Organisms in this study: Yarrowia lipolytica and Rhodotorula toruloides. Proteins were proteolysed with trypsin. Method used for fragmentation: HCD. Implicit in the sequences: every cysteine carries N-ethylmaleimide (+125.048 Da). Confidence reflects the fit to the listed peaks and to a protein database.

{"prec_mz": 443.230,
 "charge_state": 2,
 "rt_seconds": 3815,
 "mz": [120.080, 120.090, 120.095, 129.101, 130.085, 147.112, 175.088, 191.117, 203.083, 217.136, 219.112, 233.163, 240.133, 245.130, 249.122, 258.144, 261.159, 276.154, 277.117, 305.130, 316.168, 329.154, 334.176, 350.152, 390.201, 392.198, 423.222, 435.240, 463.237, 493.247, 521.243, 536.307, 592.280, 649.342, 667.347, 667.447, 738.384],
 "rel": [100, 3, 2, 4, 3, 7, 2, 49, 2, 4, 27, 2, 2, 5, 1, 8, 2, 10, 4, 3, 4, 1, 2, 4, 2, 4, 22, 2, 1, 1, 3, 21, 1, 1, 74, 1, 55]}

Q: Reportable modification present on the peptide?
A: No, none to report.

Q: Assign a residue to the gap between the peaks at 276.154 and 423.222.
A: The residue mass of phenylalanine (F) is 147.068, which matches the gap of 147.068.

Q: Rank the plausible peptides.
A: FAMLFEK - confident

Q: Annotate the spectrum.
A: Imm-F at 120.080; y1-18 at 129.101; y1-17 at 130.085; y1 at 147.112; internal AM-28 at 175.088; a2 at 191.117; internal AM at 203.083; internal ML-28 at 217.136; b2 at 219.112; internal LF-28 at 233.163; internal ML at 245.130; internal FE-28 at 249.122; y2-18 at 258.144; internal LF at 261.159; y2 at 276.154; internal FE at 277.117; internal AML at 316.168; y5^2+ at 334.176; b3 at 350.152; internal LFE at 390.201; internal MLF at 392.198; y3 at 423.222; a4 at 435.240; b4 at 463.237; internal MLFE at 521.243; y4 at 536.307; y5 at 667.347; y6 at 738.384

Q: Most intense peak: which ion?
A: The ion at m/z 120.080 is Imm-F, corresponding to the immonium ion of phenylalanine.

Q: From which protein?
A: tRNA nucleotidyltransferase (AAT19DRAFT_8546, A0A2T0AHJ2, Rhodotorula toruloides), residues 124 to 130; number of other genes with the same peptide: 3.